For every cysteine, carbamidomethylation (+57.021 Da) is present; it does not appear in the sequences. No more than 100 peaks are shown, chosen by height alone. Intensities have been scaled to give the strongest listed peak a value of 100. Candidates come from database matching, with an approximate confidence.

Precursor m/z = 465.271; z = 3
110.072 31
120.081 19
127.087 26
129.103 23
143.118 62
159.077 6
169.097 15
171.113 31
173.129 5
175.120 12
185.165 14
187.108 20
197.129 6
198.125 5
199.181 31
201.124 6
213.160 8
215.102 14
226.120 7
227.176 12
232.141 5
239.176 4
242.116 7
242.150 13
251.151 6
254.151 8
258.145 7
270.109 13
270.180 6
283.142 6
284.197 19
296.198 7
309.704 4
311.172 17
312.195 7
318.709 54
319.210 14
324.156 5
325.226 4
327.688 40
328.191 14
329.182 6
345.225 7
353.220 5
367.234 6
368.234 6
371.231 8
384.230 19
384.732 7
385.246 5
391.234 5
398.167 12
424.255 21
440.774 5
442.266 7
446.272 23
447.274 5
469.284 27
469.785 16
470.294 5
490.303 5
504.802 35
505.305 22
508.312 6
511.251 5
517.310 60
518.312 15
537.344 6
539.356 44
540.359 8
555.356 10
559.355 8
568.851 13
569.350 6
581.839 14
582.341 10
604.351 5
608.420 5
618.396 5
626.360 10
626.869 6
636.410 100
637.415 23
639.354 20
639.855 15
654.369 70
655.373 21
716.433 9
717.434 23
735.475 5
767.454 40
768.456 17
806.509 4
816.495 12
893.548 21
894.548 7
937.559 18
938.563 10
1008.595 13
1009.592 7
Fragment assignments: 175.120 y1, 232.141 y2, 345.225 y3, 446.272 y4, 517.310 y5, 654.369 y6, 327.688 y6^2, 767.454 y7, 384.230 y7^2, 440.774 y8^2, 937.559 y9, 469.284 y9^2, 1008.595 y10, 504.802 y10^2, 215.102 b2, 581.839 b11^2, 639.354 y12-17^2, 187.108 a2, 242.150 int. AGI, 284.197 int. GII, 110.072 Imm-H, 328.191 y6^2 iso1, 384.732 y7^2 iso1, 447.274 y4 iso1, 469.785 y9^2 iso1, 505.305 y10^2 iso1, 518.312 y5 iso1, 582.341 b11^2 iso1, 639.855 y12-17^2 iso1, 655.373 y6 iso1, 768.456 y7 iso1, 938.563 y9 iso1, 1009.592 y10 iso1
Plausible peptides:
1. VDK[Carbamyl]AGIIHATIGR	moderate, 65%
2. [Carbamyl]-VDKAGIIHATIGR	very low, 20%
The doubt is over which residue is modified.
Neutral mass: 1392.791 Da

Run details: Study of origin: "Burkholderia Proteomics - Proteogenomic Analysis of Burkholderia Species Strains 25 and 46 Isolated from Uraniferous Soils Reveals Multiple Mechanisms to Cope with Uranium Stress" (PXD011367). Material from Burkholderia sp. H5.7(2011) was analysed. Experimental condition: strain: SRS-46; genome: SAMN08567954; material: cells; treatment: untreated (no uranium); dose: 0 µM uranium; time: 1 day; medium: 4 M medium with 0.04% yeast extract. The peptides come from proteins digested with trypsin. Mass spectrometer: Q Exactive.